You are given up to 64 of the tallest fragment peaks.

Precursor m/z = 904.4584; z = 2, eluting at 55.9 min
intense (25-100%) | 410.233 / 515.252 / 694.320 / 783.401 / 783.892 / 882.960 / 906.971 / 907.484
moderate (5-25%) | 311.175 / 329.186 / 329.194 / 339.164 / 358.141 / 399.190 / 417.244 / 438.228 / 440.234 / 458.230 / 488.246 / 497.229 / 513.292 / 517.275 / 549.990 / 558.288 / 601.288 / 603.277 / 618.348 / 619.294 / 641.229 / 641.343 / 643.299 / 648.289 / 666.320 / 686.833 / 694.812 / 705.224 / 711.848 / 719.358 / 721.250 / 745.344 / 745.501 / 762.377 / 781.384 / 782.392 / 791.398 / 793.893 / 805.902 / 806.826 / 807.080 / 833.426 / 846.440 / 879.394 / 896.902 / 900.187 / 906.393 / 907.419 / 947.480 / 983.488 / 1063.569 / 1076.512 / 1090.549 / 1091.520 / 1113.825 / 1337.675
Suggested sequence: VVGSEFVQK[Carbamyl]YLGEGPR
Confidence in the match: 0.25
Competing matches: [Carbamyl]-VVGSEFVQKYLGEGPR (0.15)
The fragments leave the site open.
Precursor neutral mass: 1806.902 Da
Interpreted peaks (best match): 329.194 = y3+, 458.230 = y4+, 515.252 = y5+, 791.398 = y7+, 1090.549 = y9+, 619.294 = b6+, 846.440 = b8+, 601.288 = b6-H2O+

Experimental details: Sample details: organism: Macaca fascicularis; material: sperm. Protein digestion was performed with trypsin. Analysis was carried out on timsTOF Pro.